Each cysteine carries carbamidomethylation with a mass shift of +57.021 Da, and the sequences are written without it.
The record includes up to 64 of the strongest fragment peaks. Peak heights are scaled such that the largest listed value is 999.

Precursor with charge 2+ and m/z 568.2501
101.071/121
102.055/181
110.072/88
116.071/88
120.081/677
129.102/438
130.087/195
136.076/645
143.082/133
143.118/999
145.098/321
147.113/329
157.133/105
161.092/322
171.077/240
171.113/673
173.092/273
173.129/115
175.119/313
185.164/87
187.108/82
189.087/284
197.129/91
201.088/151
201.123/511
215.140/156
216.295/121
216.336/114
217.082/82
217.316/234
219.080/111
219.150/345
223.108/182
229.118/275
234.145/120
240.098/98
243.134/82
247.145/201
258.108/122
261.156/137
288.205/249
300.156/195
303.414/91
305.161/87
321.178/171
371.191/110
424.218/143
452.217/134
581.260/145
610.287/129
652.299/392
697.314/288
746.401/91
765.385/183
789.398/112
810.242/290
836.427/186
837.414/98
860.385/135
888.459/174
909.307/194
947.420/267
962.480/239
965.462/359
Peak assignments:
mz,ion
147.113,y1
261.156,y3
424.218,y4
610.287,y6
697.314,y7
860.385,y8
947.420,y9
189.087,b2
129.102,y1-H2O
130.087,y1-NH3
187.108,y2-NH3
171.077,b2-H2O
258.108,b3-H2O
161.092,a2
102.055,imm E
136.076,imm Y
Top candidate: TSSYSGEYGGK - very strong
PTMs: none
Chemical formula: C48H70N12O20
Calculated monoisotopic mass: 1134.4829 Da
Error: +2.4 ppm
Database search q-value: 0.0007
Protein match: Zymogen granule membrane protein 16 (Zg16, Q8K0C5)
Protein positions: 23-33

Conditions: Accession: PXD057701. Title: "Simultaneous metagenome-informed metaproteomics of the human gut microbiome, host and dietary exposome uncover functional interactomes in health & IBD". Organisms in this study: Homo sapiens and Mus musculus. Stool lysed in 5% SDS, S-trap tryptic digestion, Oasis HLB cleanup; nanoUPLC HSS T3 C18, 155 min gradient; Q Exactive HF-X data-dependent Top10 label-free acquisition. For digestion, trypsin was used. The method of fragmentation was HCD.